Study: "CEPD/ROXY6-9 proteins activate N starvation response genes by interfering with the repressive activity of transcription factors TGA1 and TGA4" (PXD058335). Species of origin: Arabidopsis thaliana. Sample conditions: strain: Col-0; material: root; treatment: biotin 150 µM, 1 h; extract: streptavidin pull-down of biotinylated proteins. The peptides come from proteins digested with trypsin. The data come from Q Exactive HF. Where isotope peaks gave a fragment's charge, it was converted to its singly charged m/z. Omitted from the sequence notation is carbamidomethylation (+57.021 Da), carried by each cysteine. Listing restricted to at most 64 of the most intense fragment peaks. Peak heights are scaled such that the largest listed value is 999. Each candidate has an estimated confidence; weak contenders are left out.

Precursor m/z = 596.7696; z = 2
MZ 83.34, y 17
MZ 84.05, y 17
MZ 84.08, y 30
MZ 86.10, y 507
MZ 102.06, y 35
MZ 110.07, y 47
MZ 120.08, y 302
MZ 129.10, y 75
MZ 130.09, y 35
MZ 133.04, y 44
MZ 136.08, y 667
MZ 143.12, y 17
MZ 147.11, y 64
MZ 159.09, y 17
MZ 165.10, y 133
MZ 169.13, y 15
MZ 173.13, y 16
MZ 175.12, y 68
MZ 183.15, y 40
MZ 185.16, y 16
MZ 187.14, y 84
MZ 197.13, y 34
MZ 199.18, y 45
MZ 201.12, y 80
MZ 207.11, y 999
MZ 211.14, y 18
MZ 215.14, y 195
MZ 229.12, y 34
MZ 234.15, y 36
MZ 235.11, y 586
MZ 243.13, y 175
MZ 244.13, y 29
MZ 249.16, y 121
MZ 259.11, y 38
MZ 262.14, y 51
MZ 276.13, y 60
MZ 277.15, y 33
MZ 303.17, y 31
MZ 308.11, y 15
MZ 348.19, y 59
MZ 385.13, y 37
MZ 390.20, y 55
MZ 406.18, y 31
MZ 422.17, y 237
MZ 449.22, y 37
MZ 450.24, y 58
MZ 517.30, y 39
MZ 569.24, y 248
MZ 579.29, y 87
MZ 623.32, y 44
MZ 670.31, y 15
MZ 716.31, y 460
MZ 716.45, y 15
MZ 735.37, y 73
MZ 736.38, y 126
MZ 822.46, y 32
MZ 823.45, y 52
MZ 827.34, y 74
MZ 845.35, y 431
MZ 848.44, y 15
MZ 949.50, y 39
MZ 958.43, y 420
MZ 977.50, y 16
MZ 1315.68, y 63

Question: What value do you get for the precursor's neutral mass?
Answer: Neutral mass: 1191.525 Da; formula: (m/z − 1.00728) × 2.

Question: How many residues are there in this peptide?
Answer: Peptide length = 9 residues.

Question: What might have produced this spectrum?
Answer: AYLEFFCS(fo)K [90%]

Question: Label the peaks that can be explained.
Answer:
y1: 147.11
y2: 262.14
y3: 422.17
y4: 569.24
y5: 716.31
y6: 845.35
y7: 958.43
b2: 235.11
b3: 348.19
y1-18: 129.10
y1-17: 130.09
y2-18: 244.13
y6-18: 827.34
a2: 207.11
internal-LE-28: 215.14
internal-LE: 243.13
internal-YL-28: 249.16
internal-YL: 277.15
internal-FC: 308.11
internal-LEF: 390.20
immonium E-18: 84.05
immonium K-17: 84.08
immonium L/I: 86.10
immonium E: 102.06
immonium F: 120.08
immonium C(cam): 133.04
immonium Y: 136.08

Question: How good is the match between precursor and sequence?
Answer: Compared with the calculated m/z (596.7708), the error amounts to -2.0 ppm.

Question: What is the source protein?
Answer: Methylenetetrahydrofolate reductase (NADH) 1 (MTHFR1, Q9SE60), residues 468 to 476; it is shared, with other genes numbering 5.

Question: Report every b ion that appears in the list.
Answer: b2 and b3.